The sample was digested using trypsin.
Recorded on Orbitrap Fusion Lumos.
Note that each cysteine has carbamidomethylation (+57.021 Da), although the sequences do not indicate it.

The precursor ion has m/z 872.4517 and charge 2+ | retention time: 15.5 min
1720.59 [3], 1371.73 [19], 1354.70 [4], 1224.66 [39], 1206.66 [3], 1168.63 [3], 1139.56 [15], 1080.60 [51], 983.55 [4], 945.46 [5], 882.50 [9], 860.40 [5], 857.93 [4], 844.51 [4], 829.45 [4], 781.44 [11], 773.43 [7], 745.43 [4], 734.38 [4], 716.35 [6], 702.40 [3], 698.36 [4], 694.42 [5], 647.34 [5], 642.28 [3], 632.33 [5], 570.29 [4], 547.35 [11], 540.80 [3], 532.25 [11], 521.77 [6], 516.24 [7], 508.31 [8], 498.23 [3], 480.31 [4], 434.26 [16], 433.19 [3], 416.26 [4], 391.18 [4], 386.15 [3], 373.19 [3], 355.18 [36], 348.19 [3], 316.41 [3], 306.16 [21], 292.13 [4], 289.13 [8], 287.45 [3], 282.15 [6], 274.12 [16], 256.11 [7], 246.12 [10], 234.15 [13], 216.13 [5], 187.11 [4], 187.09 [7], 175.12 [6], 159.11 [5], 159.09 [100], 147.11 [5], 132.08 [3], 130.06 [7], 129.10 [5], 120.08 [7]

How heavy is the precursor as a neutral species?
Taking the proton mass 1.00728 off the m/z and then multiplying by 2 gives 1742.889 Da.

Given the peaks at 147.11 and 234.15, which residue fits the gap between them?
Delta = 87.04; match: serine (S) (residue mass 87.03).

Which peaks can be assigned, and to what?
y(1) +K (147.11), y(2) +S (234.15), y(4) +SI (434.26), y(5) +L (547.35), y(6) +F (694.42), y(7) +S (781.44), y(8) +T (882.50), y(9) +T (983.55), y(10) +P (1080.60), y(10)^2+ (540.80), y(12) +GS (1224.66), y(13) +F (1371.73), b(2) +VS (187.11), b(3) +W (373.19), y(1)-H2O (129.10), y(2)-H2O (216.13), y(13)-NH3 (1354.70), b(3)-H2O (355.18), b(9)-H2O (945.46), a(2) (159.11), int(SW-CO) (246.12), int(SW-H2O) (256.11), int(SW) (274.12), int(FGS) (292.13), int(SFL) (348.19), int(WFG) (391.18), int(PTTSFL) (647.34), immonium F (120.08), immonium W (159.09)

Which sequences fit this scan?
VSWFGSPTTSFLSISK (prob. 99%)